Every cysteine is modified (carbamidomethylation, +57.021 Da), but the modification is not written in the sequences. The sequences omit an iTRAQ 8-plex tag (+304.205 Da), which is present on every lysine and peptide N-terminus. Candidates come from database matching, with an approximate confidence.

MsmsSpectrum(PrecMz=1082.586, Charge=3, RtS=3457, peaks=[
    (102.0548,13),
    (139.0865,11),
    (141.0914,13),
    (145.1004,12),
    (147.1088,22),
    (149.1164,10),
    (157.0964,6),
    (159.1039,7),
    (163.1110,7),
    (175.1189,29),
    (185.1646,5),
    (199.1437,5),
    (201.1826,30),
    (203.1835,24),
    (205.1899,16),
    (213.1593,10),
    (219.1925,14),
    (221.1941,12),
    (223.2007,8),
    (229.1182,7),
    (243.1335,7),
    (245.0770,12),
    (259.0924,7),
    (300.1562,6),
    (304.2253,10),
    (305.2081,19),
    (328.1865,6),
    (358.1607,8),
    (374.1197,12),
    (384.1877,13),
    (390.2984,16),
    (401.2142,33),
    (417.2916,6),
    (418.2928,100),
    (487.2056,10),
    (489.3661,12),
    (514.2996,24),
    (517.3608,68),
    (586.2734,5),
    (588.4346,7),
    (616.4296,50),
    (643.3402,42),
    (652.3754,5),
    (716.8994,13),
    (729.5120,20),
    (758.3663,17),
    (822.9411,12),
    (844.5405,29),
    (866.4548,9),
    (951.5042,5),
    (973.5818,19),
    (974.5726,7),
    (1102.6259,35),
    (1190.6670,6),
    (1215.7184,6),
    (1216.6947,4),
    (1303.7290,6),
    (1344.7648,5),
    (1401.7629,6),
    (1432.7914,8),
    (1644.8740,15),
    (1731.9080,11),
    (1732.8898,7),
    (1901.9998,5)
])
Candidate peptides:
1) LVVLDEELEGISPDELKDELPER - confident, 99%
Molecular formula: C129[13C]14H237N33[15N]2O49
Calculated mass: 3244.7540 Da
Bond coverage: 20 of 22
Order not shown by the fragments: P13-D14, P21-E22
Peak identities:
* 102.0548 = E immonium
* 175.1189 = y1
* 185.1646 = internal VL-CO
* 199.1437 = internal VV
* 213.1593 = internal VL
* 229.1182 = internal LD
* 243.1335 = internal EL
* 245.0770 = internal DE
* 259.0924 = internal EE
* 300.1562 = internal LEG
* 328.1865 = internal VLD
* 358.1607 = internal LDE
* 374.1197 = internal DEE
* 384.1877 = y3-NH3
* 390.2984 = a1
* 401.2142 = y3
* 418.2928 = b1
* 487.2056 = internal LDEE
* 489.3661 = a2
* 514.2996 = y4
* 517.3608 = b2
* 588.4346 = a3
* 616.4296 = b3
* 643.3402 = y5
* 652.3754 = y8²⁺
* 716.8994 = y9²⁺
* 729.5120 = b4
* 758.3663 = y6
* 822.9411 = y11²⁺
* 844.5405 = b5
* 866.4548 = y12²⁺
* 951.5042 = y14²⁺
* 973.5818 = b6
* 1102.6259 = b7
* 1190.6670 = y7
* 1215.7184 = b8
* 1303.7290 = y8
* 1344.7648 = b9
* 1401.7629 = b10
* 1432.7914 = y9
* 1644.8740 = y11
* 1731.9080 = y12
* 1901.9998 = y14

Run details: Species sampled: Capra hircus. Proteolysis was carried out with trypsin. Measured on Q Exactive HF.